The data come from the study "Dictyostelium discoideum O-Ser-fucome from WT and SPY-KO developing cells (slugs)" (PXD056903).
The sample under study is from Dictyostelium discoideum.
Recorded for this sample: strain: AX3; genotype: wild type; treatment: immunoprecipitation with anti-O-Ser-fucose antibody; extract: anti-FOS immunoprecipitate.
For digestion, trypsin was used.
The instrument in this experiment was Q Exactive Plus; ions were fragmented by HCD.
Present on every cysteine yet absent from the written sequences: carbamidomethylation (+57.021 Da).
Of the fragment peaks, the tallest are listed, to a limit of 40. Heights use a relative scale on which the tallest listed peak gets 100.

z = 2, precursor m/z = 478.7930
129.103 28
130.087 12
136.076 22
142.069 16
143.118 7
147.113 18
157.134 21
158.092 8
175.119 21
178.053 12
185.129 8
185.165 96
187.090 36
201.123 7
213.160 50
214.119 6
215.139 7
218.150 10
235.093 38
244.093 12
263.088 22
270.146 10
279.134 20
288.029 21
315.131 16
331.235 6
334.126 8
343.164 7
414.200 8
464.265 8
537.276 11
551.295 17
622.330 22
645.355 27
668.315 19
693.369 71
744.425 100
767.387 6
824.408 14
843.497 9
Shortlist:
1) LVVNEALAK, near certain, 99%
Modifications: none
Elemental formula: C43H77N11O13
Precursor error: +1.3 ppm
Backbone bonds with an ion: 6 of 8
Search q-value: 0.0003
Protein: RRM domain-containing protein (DDB_G0275027, Q86I71)
Residues: 73-81
Protein's organism: Dictyostelium discoideum
Interpreted peaks: 147.113 is y1, 218.150 is y2, 331.235 is y3, 645.355 is y6, 744.425 is y7, 843.497 is y8, 213.160 is b2, 129.103 is y1-H2O, 130.087 is y1-NH3, 201.123 is y2-NH3, 185.165 is a2, 315.131 is NEA internal, 343.164 is VNE internal, 414.200 is VNEA internal
Likely co-fragmented peptide: MMAASAAFR [z=2] - 175.119 is y1, 263.088 is b2, 334.126 is b3, 464.265 is y4, 551.295 is y5, 622.330 is y6, 693.369 is y7, 824.408 is y8